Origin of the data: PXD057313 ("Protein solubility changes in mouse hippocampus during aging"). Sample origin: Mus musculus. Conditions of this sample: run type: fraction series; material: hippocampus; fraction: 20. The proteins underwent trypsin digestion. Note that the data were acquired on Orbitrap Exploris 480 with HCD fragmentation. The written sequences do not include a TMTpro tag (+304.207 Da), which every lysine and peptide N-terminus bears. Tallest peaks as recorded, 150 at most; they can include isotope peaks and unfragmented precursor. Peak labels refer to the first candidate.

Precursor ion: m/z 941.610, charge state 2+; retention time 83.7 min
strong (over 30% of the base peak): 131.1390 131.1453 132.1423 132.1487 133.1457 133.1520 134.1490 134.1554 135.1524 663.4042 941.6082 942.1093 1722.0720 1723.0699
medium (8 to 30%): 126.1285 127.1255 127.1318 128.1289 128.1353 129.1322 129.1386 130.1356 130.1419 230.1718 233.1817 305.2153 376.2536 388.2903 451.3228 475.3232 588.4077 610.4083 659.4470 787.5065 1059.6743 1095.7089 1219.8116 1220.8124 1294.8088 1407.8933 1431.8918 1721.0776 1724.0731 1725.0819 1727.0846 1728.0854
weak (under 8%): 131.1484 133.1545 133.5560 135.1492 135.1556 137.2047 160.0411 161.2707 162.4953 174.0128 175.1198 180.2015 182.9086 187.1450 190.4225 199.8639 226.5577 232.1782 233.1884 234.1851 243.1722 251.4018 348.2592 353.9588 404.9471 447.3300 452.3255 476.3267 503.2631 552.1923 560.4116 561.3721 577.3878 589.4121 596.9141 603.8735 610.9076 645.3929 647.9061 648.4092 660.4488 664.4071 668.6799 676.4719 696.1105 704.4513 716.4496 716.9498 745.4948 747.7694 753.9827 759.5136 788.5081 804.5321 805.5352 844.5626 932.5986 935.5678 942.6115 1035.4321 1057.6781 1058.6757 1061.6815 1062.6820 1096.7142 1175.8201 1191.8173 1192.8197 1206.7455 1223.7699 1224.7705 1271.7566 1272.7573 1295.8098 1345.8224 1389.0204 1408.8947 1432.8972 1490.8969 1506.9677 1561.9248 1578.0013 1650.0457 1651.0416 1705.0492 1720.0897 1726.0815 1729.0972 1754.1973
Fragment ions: y1 +K 451.3228, y3 +PD 663.4042, y4 +K 1095.7089, y5 +Q 1223.7699, y6 +A 1294.8088, y6++ 647.9061, y7 +L 1407.8933, y7++ 704.4513, y8 +V 1506.9677, y8++ 753.9827, b1 +A 376.2536, b2 +V 475.3232, b3 +L 588.4077, b4 +A 659.4470, b5 +Q 787.5065, b6 +K 1219.8116, b6++ 610.4083, b8 +PD 1431.8918, b8++ 716.4496, y3-H2O 645.3929, y5-NH3 1206.7455, y5-NH3++ 603.8735, a1 348.2592, a2 447.3300, a3 560.4116, a5 759.5136, a6 1191.8173, precursor-H2O++ 932.5986, precursor++ 941.6082, int(QK) 561.3721, int(LAQK) 745.4948, cleaved tag 305.2153, tag reporter 126.1285, tag reporter 127.1255, tag reporter 127.1318, tag reporter 128.1289, tag reporter 128.1353, tag reporter 129.1322, tag reporter 129.1386, tag reporter 130.1356, tag reporter 130.1419, tag reporter 131.1390, tag reporter 131.1453, tag reporter 131.1484, tag reporter 132.1423, tag reporter 132.1487, tag reporter 133.1457, tag reporter 133.1520, tag reporter 133.1545, tag reporter 134.1490, tag reporter 134.1554, tag reporter 135.1492, tag reporter 135.1524, tag reporter 135.1556, y1 isotope 452.3255, b2 isotope 476.3267, b3 isotope 589.4121, b6++ isotope 610.9076, y6++ isotope 648.4092, b4 isotope 660.4488, y3 isotope 664.4071, b8++ isotope 716.9498, b5 isotope 788.5081, precursor++ isotope 942.1093, precursor++ 2nd isotope 942.6115, y4 isotope 1096.7142, a6 isotope 1192.8197, b6 isotope 1220.8124, y5 isotope 1224.7705, y6 isotope 1295.8098, y7 isotope 1408.8947, b8 isotope 1432.8972
Proposed peptides:
1. AVLAQKPDK [confident]
Modified residues: only the fixed ones; Intensity explained: 80%; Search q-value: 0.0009; Protein match: Protein piccolo (Pclo, Q9QYX7)